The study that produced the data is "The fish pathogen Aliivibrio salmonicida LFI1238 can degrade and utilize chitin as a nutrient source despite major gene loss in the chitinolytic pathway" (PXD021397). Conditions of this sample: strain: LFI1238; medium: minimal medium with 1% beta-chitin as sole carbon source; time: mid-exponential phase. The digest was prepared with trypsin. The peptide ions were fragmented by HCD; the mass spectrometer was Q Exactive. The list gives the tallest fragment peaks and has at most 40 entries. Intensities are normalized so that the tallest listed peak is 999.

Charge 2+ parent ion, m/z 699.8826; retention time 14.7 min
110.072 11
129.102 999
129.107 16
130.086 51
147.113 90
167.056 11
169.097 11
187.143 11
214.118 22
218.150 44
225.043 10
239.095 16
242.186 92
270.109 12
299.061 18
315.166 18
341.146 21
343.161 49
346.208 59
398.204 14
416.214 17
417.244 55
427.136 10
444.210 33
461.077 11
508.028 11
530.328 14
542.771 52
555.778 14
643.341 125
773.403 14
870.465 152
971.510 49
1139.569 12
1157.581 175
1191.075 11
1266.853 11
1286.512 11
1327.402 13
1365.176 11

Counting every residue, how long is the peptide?
14 residues long.

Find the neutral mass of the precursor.
That works out to 1397.751 Da: (m/z − 1.00728) × 2.

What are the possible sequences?
* IKGETPNEIAGAAK (confident)

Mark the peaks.
y1-H2O+ = 129.10, y12+ = 1157.58, y9+ = 870.47, y13++ = 643.34, b2+ = 242.19, y1+ = 147.11, y4+ = 346.21, y5+ = 417.24, y1-NH3+ = 130.09, y10+ = 971.51, y2+ = 218.15, internal PNE = 341.15, internal KGE = 315.17, internal KGET = 416.21, y6+ = 530.33, y12-H2O+ = 1139.57

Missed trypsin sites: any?
1, on the C-terminal side of K2.

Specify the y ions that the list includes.
y1, y2, y4, y5, y6, y9, y10, y12 and y13.